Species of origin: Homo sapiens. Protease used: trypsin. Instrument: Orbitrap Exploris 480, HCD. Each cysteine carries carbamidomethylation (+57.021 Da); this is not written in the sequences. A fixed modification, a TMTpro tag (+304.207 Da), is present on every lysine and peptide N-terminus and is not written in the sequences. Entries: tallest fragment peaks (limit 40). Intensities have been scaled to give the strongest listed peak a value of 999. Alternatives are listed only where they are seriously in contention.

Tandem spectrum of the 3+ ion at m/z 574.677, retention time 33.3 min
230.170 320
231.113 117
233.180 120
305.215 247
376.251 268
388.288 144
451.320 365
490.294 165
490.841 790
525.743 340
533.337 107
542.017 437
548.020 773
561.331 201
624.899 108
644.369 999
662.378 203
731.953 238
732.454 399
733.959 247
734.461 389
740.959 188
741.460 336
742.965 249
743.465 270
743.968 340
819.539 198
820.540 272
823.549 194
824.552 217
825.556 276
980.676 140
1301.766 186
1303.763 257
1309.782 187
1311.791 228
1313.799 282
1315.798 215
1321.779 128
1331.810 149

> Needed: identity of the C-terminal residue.
The residue is lysine (K).

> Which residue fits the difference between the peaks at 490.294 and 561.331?
A difference of 71.037 is observed; it matches alanine (A), residue mass 71.037.

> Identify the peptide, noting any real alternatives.
AGGAT[Phospho]PKK, firm

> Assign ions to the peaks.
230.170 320 n/a
231.113 117 n/a
233.180 120 n/a
305.215 247 cleaved tag
376.251 268 b(1)
388.288 144 n/a
451.320 365 y(1)
490.294 165 b(3)
490.841 790 y(3)^2
525.743 340 n/a
533.337 107 a(4)
542.017 437 precursor-98^3
548.020 773 n/a
561.331 201 b(4)
624.899 108 y(7)-98^2
644.369 999 b(5)-98
662.378 203 n/a
731.953 238 n/a
732.454 399 n/a
733.959 247 n/a
734.461 389 n/a
740.959 188 n/a
741.460 336 n/a
742.965 249 n/a
743.465 270 n/a
743.968 340 n/a
819.539 198 n/a
820.540 272 n/a
823.549 194 n/a
824.552 217 n/a
825.556 276 n/a
980.676 140 y(3)
1301.766 186 n/a
1303.763 257 n/a
1309.782 187 n/a
1311.791 228 n/a
1313.799 282 n/a
1315.798 215 n/a
1321.779 128 n/a
1331.810 149 n/a

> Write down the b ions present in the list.
b1, b3 and b4.